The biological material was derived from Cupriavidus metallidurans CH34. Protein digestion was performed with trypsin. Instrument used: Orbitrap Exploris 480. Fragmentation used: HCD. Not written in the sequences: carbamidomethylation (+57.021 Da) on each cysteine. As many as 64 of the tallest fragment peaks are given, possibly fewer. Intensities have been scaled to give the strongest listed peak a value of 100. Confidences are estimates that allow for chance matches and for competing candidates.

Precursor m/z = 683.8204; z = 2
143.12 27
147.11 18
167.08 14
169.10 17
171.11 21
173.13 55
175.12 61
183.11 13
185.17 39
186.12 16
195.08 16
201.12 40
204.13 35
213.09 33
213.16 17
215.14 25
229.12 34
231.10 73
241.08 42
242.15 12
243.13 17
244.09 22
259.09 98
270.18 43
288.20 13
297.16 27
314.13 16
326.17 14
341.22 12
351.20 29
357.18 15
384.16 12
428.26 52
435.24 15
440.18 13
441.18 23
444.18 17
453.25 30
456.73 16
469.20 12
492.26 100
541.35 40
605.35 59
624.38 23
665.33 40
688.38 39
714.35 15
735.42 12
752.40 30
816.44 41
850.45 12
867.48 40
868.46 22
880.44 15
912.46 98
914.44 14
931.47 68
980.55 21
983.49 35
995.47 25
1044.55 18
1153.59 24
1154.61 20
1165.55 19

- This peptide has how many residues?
  A total of 11 residues.

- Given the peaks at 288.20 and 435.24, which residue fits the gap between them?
  It works out to 147.04, which fits methionine (M) with oxidation (residue mass 147.04).

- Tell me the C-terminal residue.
  That is arginine (R).

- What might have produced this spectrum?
  EEIDQM[+15.9949]IGM[+15.9949]LR (0.99)

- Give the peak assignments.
  y1+	175.12
a2+	231.10
b2-H2O+	241.08
b2+	259.09
y2+	288.20
IDQ internal	357.18
y4-CH4SO+	428.26
y3+	435.24
b4-H2O+	469.20
y4+	492.26
y5-CH4SO+	541.35
y5+	605.35
y6-CH4SO+	688.38
y7-CH4SO+	816.44
y7+	880.44
y8-CH4SO+	931.47
y8+	995.47
y9-CH4SO+	1044.55

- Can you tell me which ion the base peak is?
  Assignment for m/z 492.26: y4+, i.e. the last 4 residues (GMLR), charge 1+.

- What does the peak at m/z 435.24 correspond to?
  The identity of the m/z 435.24 peak is y3+: the last 3 residues (MLR), charge 1+.